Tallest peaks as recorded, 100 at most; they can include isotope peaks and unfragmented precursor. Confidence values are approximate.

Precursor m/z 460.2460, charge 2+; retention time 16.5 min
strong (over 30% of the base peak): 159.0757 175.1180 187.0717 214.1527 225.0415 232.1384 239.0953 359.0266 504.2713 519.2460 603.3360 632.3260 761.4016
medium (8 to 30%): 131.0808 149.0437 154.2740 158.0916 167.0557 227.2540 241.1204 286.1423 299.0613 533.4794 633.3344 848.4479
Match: ASGTVESLR, 0.99
PTMs: none
Chemical formula: C37H66N12O15
Explained intensity: 30%
Bond coverage: 5 of 8
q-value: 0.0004
Neutral mass: 918.477 Da
Stretches of unproven order: G3-T4, E6-L8
Fragment matches:
y1: 175.1180
y4: 504.2713
y5: 603.3360
y7: 761.4016
y8: 848.4479
b2: 159.0757
y1-NH3: 158.0916
a2: 131.0808

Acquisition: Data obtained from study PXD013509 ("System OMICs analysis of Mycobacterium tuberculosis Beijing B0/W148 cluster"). The sample is from Mycobacterium tuberculosis. Conditions of this sample: material: cells; medium: Middlebrook 7H9 with OADC; extract: whole-cell lysate, in-gel trypsin digest. Peptides were produced with trypsin as the protease. Data were collected on Q Exactive.